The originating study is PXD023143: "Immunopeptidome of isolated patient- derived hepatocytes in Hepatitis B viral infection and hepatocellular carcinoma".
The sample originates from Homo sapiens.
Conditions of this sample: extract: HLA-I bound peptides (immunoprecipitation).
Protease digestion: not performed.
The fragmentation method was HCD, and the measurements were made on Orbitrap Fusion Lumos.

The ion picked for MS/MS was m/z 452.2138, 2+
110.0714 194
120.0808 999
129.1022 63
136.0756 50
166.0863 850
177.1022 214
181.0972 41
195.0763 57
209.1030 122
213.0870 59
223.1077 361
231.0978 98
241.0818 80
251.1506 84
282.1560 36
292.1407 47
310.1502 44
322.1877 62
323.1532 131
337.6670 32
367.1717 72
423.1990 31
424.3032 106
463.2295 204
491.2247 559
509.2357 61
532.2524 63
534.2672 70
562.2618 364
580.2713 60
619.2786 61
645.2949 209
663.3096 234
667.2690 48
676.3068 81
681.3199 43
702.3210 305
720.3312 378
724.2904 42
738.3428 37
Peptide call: EEIHATGF
Probability: 99%
PTMs: none
Chemical formula: C40H58N10O14
Precursor error: -0.4 ppm
Intensity explained: 72%
Bonds covered: 5 of 7
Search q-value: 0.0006
Observed mass: 902.413 Da
Residues whose order the peaks leave open: E1-I3
Assignments:
166.0863	y1 +F
223.1077	y2 +G
532.2524	y5 +HAT
509.2357	b4
580.2713	b5 +A
681.3199	b6 +T
738.3428	b7 +G
241.0818	b2-H2O
491.2247	b4-H2O
562.2618	b5-H2O
663.3096	b6-H2O
720.3312	b7-H2O
231.0978	a2
209.1030	HA internal
251.1506	IH internal
292.1407	HAT-H2O internal
310.1502	HAT internal
322.1877	IHA internal
367.1717	HATG internal
110.0714	imm(H)
120.0808	imm(F)